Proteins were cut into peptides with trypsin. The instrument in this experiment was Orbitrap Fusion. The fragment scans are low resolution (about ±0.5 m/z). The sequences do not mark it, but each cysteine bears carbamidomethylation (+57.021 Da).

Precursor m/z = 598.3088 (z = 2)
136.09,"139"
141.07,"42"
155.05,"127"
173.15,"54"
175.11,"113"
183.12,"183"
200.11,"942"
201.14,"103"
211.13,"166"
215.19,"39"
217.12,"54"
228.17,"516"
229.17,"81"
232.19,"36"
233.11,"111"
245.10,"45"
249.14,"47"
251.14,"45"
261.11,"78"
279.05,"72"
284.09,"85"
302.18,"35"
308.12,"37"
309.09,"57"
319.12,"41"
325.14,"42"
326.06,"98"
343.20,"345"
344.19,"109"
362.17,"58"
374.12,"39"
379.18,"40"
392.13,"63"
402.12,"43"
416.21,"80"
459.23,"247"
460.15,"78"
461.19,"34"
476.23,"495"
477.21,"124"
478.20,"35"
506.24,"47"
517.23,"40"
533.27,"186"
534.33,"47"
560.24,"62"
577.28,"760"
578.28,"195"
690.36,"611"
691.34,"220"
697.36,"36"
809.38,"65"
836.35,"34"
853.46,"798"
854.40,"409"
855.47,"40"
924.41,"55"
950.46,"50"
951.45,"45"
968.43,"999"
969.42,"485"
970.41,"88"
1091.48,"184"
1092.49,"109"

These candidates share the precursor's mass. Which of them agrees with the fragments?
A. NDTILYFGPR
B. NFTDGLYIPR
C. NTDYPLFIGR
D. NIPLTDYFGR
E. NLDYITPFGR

Answer: E (NLDYITPFGR). Looking at matched b and y ions, we get 3 for A, 3 for B, 2 for C, 6 for D and 11 for E.

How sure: near certain
Peaks accounted for: 175.11 = y1 | 232.19 = y2 | 379.18 = y3 | 476.23 = y4 | 577.28 = y5 | 690.36 = y6 | 853.46 = y7 | 968.43 = y8 | 228.17 = b2 | 343.20 = b3 | 506.24 = b4 | 215.19 = y2-NH3 | 362.17 = y3-NH3 | 459.23 = y4-NH3 | 560.24 = y5-NH3 | 836.35 = y7-NH3 | 950.46 = y8-H2O | 211.13 = b2-NH3 | 325.14 = b3-H2O | 326.06 = b3-NH3 | 200.11 = a2 | 136.09 = imm(Y) | 460.15 = y4-NH3 isotope | 477.21 = y4 isotope | 578.28 = y5 isotope | 691.34 = y6 isotope | 854.40 = y7 isotope | 969.42 = y8 isotope